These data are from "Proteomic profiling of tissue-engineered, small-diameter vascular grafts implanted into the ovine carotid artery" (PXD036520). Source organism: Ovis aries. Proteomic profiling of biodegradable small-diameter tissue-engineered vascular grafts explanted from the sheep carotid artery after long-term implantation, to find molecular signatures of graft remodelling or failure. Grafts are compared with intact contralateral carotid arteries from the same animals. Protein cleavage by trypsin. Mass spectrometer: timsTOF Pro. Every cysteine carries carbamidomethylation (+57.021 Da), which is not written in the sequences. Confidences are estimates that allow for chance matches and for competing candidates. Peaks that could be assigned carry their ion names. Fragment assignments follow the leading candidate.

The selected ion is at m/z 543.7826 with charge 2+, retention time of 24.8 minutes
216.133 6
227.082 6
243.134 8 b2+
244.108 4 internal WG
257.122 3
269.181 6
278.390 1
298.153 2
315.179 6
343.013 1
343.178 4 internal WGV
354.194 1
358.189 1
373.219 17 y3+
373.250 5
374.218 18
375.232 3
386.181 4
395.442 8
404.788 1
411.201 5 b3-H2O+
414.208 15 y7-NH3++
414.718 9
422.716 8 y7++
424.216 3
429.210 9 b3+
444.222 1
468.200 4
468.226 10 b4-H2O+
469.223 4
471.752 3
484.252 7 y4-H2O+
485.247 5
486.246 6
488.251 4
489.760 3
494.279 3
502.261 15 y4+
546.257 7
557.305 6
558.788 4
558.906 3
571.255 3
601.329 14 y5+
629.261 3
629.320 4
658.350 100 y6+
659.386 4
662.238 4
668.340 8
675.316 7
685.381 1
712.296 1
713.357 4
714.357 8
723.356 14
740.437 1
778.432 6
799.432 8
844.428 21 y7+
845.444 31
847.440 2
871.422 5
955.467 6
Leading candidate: EIWGVEPTR
Assignment confidence: confident
PTMs: none
Formula: C49H75N13O15
Calculated monoisotopic mass: 1085.5506 Da
Precursor error: +0.1 ppm
Share of listed intensity explained: 48%
Cleavages seen: 5 of 8
Measured neutral mass: 1085.551 Da
Residues whose order the peaks leave open: E1-I2, P7-R9